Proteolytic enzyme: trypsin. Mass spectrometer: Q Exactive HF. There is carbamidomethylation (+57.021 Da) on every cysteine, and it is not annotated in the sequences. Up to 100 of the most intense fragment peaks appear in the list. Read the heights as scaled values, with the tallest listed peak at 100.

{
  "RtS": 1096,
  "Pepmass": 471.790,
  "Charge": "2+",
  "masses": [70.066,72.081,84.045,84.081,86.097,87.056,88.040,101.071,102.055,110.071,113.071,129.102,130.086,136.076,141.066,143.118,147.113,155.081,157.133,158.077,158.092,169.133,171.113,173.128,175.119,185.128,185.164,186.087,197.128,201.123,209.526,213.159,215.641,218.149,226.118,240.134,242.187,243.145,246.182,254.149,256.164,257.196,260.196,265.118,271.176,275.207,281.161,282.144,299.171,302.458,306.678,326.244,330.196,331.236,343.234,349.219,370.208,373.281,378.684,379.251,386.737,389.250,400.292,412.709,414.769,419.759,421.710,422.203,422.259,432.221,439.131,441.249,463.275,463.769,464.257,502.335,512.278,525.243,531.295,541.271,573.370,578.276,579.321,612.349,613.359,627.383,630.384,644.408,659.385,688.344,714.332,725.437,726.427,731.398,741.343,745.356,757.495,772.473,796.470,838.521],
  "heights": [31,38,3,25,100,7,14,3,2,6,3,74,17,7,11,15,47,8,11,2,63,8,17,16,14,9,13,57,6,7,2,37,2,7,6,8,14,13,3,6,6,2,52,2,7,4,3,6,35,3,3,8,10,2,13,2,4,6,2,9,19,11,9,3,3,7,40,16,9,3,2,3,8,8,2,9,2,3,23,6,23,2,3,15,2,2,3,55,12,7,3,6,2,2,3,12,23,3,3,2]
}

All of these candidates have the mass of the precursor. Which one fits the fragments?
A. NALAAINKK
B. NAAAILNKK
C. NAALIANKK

Answer: A, NALAAINKK.

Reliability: 99%
Fragment ions: imm K-NH3 84.081 | imm L/I 86.097 | a1 87.056 | y1-H2O 129.102 | y1-NH3 130.086 | y1 147.113 | a2 158.092 | b2 186.087 | int(ALA) 256.164 | y2-H2O 257.196 | a3 271.176 | y2 275.207 | b3-H2O 281.161 | b3-NH3 282.144 | b3 299.171 | b4 370.208 | y7 2+ 379.251 | y3 389.250 | y8 2+ 414.769 | b5 441.249 | precursor-NH3 2+ 463.275 | y4 502.335 | y5 573.370 | y6-NH3 627.383 | y6 644.408 | y7 757.495 | b8 796.470